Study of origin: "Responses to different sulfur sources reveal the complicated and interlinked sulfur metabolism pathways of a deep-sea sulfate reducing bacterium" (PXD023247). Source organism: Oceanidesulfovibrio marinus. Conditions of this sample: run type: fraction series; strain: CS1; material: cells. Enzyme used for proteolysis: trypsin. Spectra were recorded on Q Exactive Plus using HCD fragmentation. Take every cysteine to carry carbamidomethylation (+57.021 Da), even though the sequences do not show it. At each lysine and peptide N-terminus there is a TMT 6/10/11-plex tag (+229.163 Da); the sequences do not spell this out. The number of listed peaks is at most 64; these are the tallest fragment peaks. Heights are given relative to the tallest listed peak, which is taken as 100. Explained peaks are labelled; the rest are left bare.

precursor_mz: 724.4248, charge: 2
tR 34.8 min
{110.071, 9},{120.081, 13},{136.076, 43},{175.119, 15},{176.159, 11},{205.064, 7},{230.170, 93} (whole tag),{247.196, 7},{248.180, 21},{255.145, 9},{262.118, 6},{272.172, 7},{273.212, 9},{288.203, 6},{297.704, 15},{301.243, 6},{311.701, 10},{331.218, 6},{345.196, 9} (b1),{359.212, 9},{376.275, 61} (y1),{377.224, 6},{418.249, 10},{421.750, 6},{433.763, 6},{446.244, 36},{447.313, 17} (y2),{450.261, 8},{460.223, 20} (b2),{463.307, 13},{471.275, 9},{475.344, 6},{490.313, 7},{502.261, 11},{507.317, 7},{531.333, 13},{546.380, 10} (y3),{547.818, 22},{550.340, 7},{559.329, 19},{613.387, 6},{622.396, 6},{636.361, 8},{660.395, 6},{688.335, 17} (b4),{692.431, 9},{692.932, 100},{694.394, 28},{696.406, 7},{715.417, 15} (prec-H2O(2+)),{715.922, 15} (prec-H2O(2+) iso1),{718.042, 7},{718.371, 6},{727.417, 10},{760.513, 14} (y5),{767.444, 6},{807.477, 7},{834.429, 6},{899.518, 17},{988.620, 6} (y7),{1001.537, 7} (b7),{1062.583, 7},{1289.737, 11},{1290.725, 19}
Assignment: DDIDTIVAK
Chance of being right: 99%
Mods: only the fixed ones; Chemical formula: C58[13C]8H112N12[15N]2O21; Precursor error: +1.0 ppm; Cleavages seen: 6 of 8; Measured neutral mass: 1446.835 Da